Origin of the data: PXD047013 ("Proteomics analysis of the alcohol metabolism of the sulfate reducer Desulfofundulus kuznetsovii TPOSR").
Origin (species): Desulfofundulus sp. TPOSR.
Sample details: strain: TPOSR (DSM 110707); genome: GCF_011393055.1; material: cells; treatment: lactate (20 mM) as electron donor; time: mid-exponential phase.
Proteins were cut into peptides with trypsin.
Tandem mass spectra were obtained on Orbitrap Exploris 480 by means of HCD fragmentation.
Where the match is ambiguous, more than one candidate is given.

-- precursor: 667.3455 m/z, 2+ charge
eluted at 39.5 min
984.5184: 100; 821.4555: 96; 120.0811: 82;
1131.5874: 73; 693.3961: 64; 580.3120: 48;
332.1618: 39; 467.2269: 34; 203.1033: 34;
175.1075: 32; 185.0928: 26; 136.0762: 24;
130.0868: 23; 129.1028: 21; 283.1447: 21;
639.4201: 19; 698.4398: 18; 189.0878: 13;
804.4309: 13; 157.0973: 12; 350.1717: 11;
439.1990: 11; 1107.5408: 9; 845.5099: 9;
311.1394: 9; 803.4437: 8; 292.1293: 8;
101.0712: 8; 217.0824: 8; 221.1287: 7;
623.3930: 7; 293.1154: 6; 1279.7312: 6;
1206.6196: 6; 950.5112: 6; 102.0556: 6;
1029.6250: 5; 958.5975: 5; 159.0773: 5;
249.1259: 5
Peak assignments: y(3) +REY 467.23, y(4) +I 580.31, y(5) +I 693.40, y(6) +Q 821.46, y(7) +Y 984.52, y(8) +F 1131.59, b(2) +TT 203.10, b(3) +F 350.17, y(2)-H2O 293.12, y(6)-H2O 803.44, y(6)-NH3 804.43, b(2)-H2O 185.09, b(3)-H2O 332.16, a(2) 175.11, internal-TF-CO 221.13, internal-TF 249.13, internal-FY-CO 283.14, internal-YQ 292.13, internal-FY 311.14, internal-FYQ 439.20, imm Q 101.07, imm E 102.06, imm F 120.08, imm Y 136.08
Proposed sequence: TTFYQIIREY
Confidence: confident, 99%
Theoretical neutral mass: 1332.6714 Da | Bonds covered: 6 of 9 | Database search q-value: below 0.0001 | Protein: Cyclic dehypoxanthine futalosine synthase (mqnC, A0A1M6J5X2)